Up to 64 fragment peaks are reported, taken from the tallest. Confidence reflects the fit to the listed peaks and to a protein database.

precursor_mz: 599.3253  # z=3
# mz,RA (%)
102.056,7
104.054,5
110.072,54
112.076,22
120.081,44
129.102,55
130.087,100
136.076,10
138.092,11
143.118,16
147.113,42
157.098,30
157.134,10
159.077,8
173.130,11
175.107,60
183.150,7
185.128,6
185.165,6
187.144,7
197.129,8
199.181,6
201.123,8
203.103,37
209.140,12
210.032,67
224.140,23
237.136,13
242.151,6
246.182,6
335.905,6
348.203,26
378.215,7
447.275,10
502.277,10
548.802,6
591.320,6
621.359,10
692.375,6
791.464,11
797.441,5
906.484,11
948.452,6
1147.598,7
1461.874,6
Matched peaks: 147.113 -> y1; 246.182 -> y2; 197.129 -> y3^2; 621.359 -> y5; 791.464 -> y7; 906.484 -> y8; 502.277 -> y9^2; 1147.598 -> y11; 692.375 -> y13^2; 797.441 -> y15^2; 203.103 -> b2; 129.102 -> y1-H2O; 130.087 -> y1-NH3; 175.107 -> a2; 157.098 -> int(VG); 209.140 -> int(HV-CO); 237.136 -> int(HV); 348.203 -> int(PIH); 110.072 -> immonium H; 120.081 -> immonium F
Assignment: TTPIHVGSPN(deam)GILDFVK
How sure: 98%
Theoretical neutral mass: 1794.9516 Da
Mass error: +1.4 ppm
Backbone bonds with an ion: 10 of 16
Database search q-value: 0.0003
Taxon: Bacillus subtilis
Order taken from the database: P3-I4, H5-V6, G7-S8, G11-I12, L13-D14

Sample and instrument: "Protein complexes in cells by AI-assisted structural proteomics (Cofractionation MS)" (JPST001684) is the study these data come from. The sample material stems from Bacillus subtilis subsp. subtilis str. 168. Conditions of this sample: strain: 168. Proteins were cut into peptides with trypsin. The mass spectrometer used for acquisition was Q Exactive.